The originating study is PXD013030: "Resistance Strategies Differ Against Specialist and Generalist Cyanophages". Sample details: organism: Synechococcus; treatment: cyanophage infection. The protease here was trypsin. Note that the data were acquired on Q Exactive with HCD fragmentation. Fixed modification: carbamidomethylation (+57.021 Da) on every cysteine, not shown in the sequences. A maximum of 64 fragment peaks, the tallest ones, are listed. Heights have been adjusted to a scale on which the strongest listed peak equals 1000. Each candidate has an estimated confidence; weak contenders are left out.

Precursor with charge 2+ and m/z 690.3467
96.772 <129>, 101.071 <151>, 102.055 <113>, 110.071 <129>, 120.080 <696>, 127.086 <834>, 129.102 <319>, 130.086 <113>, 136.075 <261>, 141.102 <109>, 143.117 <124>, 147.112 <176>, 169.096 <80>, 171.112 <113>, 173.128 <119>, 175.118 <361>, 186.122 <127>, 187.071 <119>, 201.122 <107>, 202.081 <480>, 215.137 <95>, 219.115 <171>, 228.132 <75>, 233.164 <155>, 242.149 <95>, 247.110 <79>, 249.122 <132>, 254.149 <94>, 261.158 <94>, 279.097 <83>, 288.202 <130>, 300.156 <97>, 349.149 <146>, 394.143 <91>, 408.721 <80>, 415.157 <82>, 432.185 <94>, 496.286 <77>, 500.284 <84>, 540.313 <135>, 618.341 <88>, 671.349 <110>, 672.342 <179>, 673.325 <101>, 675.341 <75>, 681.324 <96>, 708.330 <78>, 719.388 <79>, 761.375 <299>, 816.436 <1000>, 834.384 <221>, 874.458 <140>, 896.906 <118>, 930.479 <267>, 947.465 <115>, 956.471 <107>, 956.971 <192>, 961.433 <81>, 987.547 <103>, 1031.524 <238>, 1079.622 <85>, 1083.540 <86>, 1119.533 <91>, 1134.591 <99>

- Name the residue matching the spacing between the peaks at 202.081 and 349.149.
  The residue matching the gap of 147.068 is phenylalanine (F), residue mass 147.068.

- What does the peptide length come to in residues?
  The peptide is 13 residues long.

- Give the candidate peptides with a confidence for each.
  SNFTNPTGMAALR
Conf.: probable
Lower-ranked matches: none found

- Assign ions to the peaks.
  [(120.080, "imm(F)"), (175.118, "y1"), (202.081, "b2"), (288.202, "y2"), (349.149, "b3"), (408.721, "y8²⁺"), (432.185, "b4-H2O"), (618.341, "y6"), (719.388, "y7"), (816.436, "y8"), (930.479, "y9"), (1031.524, "y10")]
Probable second peptide in the scan: M[Oxidation]VM[Oxidation]LLAGEESIR/2 at m/z 690.85, with b2 247.110, b3 394.143, y7 761.375, y8 874.458, y9 987.547